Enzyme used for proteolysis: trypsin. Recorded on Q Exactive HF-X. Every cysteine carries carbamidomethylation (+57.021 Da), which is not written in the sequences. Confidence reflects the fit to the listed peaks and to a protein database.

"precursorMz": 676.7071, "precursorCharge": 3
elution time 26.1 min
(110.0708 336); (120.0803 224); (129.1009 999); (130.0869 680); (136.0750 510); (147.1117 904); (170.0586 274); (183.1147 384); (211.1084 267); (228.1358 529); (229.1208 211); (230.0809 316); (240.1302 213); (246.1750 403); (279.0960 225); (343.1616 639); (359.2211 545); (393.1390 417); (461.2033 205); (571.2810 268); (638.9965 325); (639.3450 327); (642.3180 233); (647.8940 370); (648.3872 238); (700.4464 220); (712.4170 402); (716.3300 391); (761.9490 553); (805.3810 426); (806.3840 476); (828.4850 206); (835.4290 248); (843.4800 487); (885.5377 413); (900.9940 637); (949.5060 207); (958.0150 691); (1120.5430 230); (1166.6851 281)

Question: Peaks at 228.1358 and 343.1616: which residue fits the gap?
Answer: That is a gap of 115.0258, so it matches aspartate (D) (residue mass 115.0269).

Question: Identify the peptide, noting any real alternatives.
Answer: INDYVEKGSHGKIVELVK, probability 99%

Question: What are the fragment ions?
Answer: imm. H at 110.0708, y1-H2O at 129.1009, y1-NH3 at 130.0869, imm. Y at 136.0750, y1 at 147.1117, b2-NH3 at 211.1084, b2 at 228.1358, internal DY at 279.0960, b3 at 343.1616, internal NDY at 393.1390, y12 2+ at 647.8940, y13 2+ at 712.4170, b6-H2O at 716.3300, y14 2+ at 761.9490, b15 2+ at 835.4290, y15 2+ at 843.4800, y16 2+ at 900.9940, y17-NH3 2+ at 949.5060, y17 2+ at 958.0150, y11 at 1166.6851

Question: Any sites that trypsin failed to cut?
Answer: Yes, 2: after K7 and K12.